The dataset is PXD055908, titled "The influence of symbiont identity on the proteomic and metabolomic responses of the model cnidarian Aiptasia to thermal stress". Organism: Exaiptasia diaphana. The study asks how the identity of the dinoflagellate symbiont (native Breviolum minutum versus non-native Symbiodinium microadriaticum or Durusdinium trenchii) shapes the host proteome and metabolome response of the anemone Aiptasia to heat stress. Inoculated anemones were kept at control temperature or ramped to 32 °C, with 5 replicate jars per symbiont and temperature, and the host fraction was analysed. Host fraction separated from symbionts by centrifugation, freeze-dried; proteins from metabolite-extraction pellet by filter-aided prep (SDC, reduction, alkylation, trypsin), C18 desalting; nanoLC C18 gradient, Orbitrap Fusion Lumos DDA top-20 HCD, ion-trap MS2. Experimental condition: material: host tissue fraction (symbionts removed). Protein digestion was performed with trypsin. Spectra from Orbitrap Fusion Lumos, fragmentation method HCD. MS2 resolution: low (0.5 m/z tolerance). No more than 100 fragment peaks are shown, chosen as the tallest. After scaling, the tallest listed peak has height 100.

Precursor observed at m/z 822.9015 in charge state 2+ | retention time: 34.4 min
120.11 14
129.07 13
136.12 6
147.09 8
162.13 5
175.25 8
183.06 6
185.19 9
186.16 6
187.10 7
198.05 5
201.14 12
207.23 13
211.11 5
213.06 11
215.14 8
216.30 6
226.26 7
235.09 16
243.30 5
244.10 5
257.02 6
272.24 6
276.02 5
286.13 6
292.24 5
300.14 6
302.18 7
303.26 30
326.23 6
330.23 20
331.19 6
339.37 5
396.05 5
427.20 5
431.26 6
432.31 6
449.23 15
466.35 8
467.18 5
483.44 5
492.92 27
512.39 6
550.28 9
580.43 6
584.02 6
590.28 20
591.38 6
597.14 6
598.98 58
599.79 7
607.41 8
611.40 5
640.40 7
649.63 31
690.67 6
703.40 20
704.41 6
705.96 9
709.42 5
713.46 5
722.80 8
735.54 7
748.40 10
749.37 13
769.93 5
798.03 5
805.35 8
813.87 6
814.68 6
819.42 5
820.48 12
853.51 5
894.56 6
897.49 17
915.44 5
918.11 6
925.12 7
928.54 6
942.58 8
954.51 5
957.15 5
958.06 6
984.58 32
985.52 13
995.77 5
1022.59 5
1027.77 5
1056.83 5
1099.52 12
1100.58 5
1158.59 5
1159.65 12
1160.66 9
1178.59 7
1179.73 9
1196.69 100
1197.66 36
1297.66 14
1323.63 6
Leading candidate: FSLTPDSH(cam)LSAEQR
Est. probability: 90%
Other contenders: none
PTMs: carbamidomethylation on H8
Theoretical neutral mass: 1643.7903 Da
Bond coverage: 12 of 13
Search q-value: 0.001
Species: Exaiptasia diaphana
Order taken from the database: S10-A11
Fragment ions:
* 175.25 = y1
* 207.23 = a2
* 235.09 = b2
* 286.13 = y2-NH3
* 303.26 = y2
* 330.23 = b3-H2O
* 431.26 = b4-H2O
* 432.31 = y3
* 449.23 = b4
* 492.92 = y8++
* 550.28 = y9++
* 590.28 = y5
* 591.38 = y5 iso1
* 598.98 = y10++
* 649.63 = y11++
* 703.40 = y6
* 704.41 = y6 iso1
* 705.96 = y12++
* 748.40 = b7
* 749.37 = y13++
* 897.49 = y7
* 942.58 = b8
* 984.58 = y8
* 985.52 = y8 iso1
* 1099.52 = y9
* 1100.58 = y9 iso1
* 1178.59 = y10-H2O
* 1196.69 = y10
* 1197.66 = y10 iso1
* 1297.66 = y11